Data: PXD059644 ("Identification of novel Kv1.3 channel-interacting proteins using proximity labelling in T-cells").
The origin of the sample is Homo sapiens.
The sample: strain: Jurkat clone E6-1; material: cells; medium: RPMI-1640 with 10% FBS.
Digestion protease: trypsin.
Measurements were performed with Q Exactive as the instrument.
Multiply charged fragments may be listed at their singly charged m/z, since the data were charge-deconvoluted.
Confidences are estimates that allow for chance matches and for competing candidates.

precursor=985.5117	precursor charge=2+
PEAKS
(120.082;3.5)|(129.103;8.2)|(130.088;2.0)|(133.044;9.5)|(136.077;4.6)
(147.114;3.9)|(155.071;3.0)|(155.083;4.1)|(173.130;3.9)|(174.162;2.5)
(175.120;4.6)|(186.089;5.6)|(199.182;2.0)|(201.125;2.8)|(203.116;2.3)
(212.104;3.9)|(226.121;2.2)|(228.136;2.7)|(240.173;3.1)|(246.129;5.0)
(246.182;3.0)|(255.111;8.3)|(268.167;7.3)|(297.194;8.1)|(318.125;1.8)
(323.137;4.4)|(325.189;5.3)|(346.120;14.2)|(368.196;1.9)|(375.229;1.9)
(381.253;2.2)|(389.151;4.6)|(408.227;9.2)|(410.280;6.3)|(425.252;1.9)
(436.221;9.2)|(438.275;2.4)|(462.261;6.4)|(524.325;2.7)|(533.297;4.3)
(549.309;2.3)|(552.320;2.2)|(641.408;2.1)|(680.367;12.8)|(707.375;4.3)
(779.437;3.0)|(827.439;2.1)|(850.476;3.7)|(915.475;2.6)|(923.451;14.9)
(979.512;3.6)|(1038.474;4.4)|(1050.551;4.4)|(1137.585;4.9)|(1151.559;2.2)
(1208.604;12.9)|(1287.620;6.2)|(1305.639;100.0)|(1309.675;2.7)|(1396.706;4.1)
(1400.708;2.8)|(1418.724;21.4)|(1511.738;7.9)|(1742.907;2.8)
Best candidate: VQGPGILPGLDSESASSSIR, probability 99%
Mods: none
Chemical formula: C83H140N24O31
Theoretical neutral mass: 1969.0116 Da
Precursor mass error: -1.4 ppm
Explained intensity: 50%
Backbone bonds with an ion: 9 of 19
Order not fixed by the main ion series: V1-Q2, G3-I6, P8-G9, S12-E13, S14-A15, S16-I19
Marked peaks:
175.12 y1
549.31 y5
707.38 y7
923.45 y9
1038.47 y10
1151.56 y11
1305.64 y13
1418.72 y14
1742.91 y18
228.14 b2
552.32 b6
1287.62 y13-18
1400.71 y14-18
524.33 a6
155.08 internal-GP
173.13 internal-SI-28
186.09 internal-QG
201.13 internal-SI
212.10 internal-GPG
268.17 internal-PGI
325.19 internal-GPGI
381.25 internal-PGIL